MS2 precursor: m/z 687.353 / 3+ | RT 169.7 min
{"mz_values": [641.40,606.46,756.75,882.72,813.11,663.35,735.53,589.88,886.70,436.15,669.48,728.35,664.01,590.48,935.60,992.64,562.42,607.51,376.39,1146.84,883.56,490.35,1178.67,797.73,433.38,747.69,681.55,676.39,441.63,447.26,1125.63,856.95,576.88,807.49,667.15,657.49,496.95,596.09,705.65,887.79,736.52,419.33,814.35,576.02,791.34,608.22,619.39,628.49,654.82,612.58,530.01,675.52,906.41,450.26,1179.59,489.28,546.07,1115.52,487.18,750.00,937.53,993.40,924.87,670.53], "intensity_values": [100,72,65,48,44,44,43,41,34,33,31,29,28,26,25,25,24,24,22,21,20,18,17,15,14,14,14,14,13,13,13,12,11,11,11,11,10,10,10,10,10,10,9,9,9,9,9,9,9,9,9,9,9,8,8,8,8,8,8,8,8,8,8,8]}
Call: (tmt)-LFESTQGWFEGLFNR
Est. probability: 0.99
Modified residues: a TMT 6/10/11-plex tag on the N-terminus
Chemical formula: C94[13C]4H139N22[15N]O26
Share of listed intensity explained: 51%
Protein's organism: Mus musculus
Order not shown by the fragments: L1-F2, S4-T5, N14-R15
Fragment assignments: [(419.33, "y3-NH3+"), (436.15, "y3+"), (490.35, "b2+"), (496.95, "b7++"), (589.88, "b8++"), (606.46, "y5+"), (607.51, "y5+ isotope"), (619.39, "b3+"), (663.35, "b9++"), (681.55, "precursor-H2O+++"), (735.53, "y6+"), (736.52, "y6+ isotope"), (756.75, "b11++"), (807.49, "b5+"), (813.11, "b12++"), (882.72, "y7+"), (883.56, "y7+ isotope"), (886.70, "b13++"), (935.60, "b6+"), (992.64, "b7+"), (1125.63, "y9+"), (1178.67, "b8+"), (1179.59, "b8+ isotope")]

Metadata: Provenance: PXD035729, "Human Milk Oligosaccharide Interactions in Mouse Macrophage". Taxonomy: Mus musculus. Enzyme: trypsin. Acquired with CID fragmentation. Fragment tolerance: 0.5 m/z.